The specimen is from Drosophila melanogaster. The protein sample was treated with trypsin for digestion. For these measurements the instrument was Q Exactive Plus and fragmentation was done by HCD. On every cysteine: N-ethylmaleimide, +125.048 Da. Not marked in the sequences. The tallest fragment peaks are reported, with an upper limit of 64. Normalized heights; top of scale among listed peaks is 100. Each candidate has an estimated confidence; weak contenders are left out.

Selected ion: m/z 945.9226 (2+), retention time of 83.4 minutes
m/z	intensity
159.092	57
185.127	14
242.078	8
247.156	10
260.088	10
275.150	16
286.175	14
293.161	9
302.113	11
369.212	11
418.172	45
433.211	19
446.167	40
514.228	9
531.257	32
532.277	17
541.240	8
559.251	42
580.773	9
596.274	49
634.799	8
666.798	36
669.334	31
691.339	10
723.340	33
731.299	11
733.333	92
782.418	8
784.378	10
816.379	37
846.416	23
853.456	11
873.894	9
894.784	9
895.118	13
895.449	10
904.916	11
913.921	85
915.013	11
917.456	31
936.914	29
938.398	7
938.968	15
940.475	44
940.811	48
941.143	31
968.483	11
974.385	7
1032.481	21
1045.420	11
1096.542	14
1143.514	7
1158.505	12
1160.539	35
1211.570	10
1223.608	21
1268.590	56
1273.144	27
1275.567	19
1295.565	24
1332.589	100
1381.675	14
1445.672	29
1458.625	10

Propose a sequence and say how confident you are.
#1 GSDWLGDQDAIHYM(+15.99)TR(+10.01) [99%]

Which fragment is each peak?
[(185.127, "y1 +R(+10.01)"), (286.175, "y2 +T"), (433.211, "y3 +M(+15.99)"), (596.274, "y4 +Y"), (733.333, "y5 +H"), (846.416, "y6 +I"), (917.456, "y7 +A"), (1032.481, "y8 +D"), (1160.539, "y9 +Q"), (580.773, "y9^2"), (1275.567, "y10 +D"), (1332.589, "y11 +G"), (666.798, "y11^2"), (1445.672, "y12 +L"), (723.340, "y12^2"), (816.379, "y13^2 +W"), (873.894, "y14^2 +D"), (260.088, "b3 +GSD"), (446.167, "b4 +W"), (559.251, "b5 +L"), (731.299, "b7 +GD"), (974.385, "b9 +QD"), (1045.420, "b10 +A"), (1158.505, "b11 +I"), (1295.565, "b12 +H"), (1458.625, "b13 +Y"), (369.212, "y3-CH4SO"), (532.277, "y4-CH4SO"), (669.334, "y5-CH4SO"), (782.418, "y6-CH4SO"), (853.456, "y7-CH4SO"), (968.483, "y8-CH4SO"), (1096.542, "y9-CH4SO"), (1143.514, "y9-NH3"), (1211.570, "y10-CH4SO"), (1268.590, "y11-CH4SO"), (634.799, "y11-CH4SO^2"), (1381.675, "y12-CH4SO"), (691.339, "y12-CH4SO^2"), (784.378, "y13-CH4SO^2"), (242.078, "b3-H2O"), (541.240, "b5-H2O"), (418.172, "a4"), (531.257, "a5"), (913.921, "precursor-CH4SO^2"), (936.914, "precursor-H2O^2"), (302.113, "int(DW)"), (159.092, "immonium W")]

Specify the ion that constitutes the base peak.
The ion y11 accounts for m/z 1332.589: the last 11 residues (GDQDAIHYMTR), charge 1+.

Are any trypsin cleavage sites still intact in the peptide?
No missed sites.

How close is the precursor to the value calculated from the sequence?
Using the theoretical m/z of 945.9194, one obtains an error of +3.4 ppm.

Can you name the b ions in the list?
b3, b4, b5, b7, b9, b10, b11, b12 and b13.